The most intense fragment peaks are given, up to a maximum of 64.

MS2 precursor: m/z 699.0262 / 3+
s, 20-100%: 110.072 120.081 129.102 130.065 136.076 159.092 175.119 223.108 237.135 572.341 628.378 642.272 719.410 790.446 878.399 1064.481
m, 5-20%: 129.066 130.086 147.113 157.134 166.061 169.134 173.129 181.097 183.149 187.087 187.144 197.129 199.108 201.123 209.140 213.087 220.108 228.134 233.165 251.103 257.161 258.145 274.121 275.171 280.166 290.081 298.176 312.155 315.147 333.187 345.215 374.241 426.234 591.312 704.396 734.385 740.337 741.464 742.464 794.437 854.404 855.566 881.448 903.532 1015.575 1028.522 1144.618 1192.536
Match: VHPVDTNDWQIAFPTVQK - 99%
Mods: none
Theoretical neutral mass: 2094.0534 Da
Precursor error: +1.6 ppm
Backbone bonds with an ion: 11 of 17
Measured neutral mass: 2094.057 Da
Assigned peaks:
m/z 110.072: imm H
m/z 120.081: imm F
m/z 129.102: y1-H2O
m/z 130.086: y1-NH3
m/z 147.113: y1
m/z 159.092: imm W
m/z 169.134: int PV-CO
m/z 173.129: int TV-CO
m/z 181.097: int PT-H2O
m/z 197.129: int PV
m/z 199.108: int PT
m/z 201.123: int TV
m/z 209.140: a2
m/z 228.134: int VQ
m/z 237.135: b2
m/z 257.161: y2-H2O
m/z 258.145: y2-NH3
m/z 275.171: y2
m/z 280.166: int PTV-H2O
m/z 298.176: int PTV
m/z 312.155: int PVD
m/z 315.147: int WQ
m/z 374.241: y3
m/z 426.234: int PTVQ
m/z 572.341: y5
m/z 642.272: int PVDTND
m/z 719.410: y6
m/z 790.446: y7
m/z 878.399: b8
m/z 881.448: y15 2+
m/z 903.532: y8
m/z 1064.481: b9
m/z 1192.536: b10

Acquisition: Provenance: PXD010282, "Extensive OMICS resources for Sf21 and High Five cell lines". The study covers Spodoptera frugiperda and Trichoplusia ni. Conditions of this sample: strain: Sf21; material: cells; extract: tryptic peptides, high pH reversed-phase prefractionated; method: MaxQuant Andromeda peak list, HCD FTMS. The enzyme used for digestion was trypsin. Fragment peaks have been charge-reduced to 1+ wherever their charge could be determined.